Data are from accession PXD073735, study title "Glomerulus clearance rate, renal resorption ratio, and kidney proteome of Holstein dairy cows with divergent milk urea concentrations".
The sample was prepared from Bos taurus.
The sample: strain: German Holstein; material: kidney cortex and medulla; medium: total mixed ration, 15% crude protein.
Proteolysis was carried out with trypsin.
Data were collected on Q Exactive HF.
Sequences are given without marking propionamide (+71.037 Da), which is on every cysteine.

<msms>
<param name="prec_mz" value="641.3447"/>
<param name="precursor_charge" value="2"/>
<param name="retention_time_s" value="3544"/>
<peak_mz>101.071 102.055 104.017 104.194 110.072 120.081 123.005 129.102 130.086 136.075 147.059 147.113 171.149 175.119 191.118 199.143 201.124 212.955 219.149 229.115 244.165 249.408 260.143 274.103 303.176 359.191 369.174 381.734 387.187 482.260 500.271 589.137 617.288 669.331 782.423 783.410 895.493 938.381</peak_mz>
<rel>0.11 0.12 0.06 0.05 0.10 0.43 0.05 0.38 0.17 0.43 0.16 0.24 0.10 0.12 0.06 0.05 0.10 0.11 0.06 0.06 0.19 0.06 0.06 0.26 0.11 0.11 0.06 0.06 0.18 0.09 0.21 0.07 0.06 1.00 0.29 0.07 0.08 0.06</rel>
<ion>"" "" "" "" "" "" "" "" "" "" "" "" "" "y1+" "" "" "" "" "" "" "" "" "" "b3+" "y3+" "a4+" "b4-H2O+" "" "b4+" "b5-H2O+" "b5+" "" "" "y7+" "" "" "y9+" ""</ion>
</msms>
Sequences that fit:
- SADLLLPPGDAGR [0.99]
Modifications: none; Elemental formula: C55H92N16O19; Calculated monoisotopic mass: 1280.6725 Da; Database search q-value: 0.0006; Protein match: Ankyrin repeat and SAM domain-containing protein 1A (ANKS1A, A0A3Q1MSQ6); Protein positions: 895-907; Taxon: Bos taurus; Measured neutral mass: 1280.675 Da; Order taken from the database: S1-D3, P7-D10, A11-G12